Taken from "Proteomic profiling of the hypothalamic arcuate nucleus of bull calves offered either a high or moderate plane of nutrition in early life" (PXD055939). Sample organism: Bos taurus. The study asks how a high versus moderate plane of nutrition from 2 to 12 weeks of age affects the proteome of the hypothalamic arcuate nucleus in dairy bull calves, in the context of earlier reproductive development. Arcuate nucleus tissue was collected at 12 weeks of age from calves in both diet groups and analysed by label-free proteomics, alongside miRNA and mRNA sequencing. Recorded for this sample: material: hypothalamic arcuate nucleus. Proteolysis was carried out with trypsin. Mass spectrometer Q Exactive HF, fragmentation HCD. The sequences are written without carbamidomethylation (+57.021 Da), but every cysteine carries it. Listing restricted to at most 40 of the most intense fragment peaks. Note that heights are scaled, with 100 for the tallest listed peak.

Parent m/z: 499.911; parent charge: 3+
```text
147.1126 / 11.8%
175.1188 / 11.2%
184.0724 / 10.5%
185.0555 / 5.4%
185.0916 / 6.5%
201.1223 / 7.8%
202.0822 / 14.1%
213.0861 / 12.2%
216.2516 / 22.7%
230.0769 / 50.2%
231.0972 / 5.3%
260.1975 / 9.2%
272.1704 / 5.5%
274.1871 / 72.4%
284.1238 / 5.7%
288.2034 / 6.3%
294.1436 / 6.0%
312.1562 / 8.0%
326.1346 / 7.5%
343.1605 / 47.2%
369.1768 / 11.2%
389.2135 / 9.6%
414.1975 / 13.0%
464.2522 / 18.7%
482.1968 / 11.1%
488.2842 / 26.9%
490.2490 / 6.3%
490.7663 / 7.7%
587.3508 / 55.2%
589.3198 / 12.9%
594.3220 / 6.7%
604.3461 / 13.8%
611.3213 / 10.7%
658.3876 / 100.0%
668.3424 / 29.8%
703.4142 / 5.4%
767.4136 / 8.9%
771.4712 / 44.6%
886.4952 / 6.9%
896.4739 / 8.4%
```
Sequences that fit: {"HESQVDNVVN[Deamidated]DLK": 0.60, "none of these": 0.40}
Matched peaks: y1 (147.11), y2 (260.20), b4 (482.20), y4 (490.25), y5 (589.32)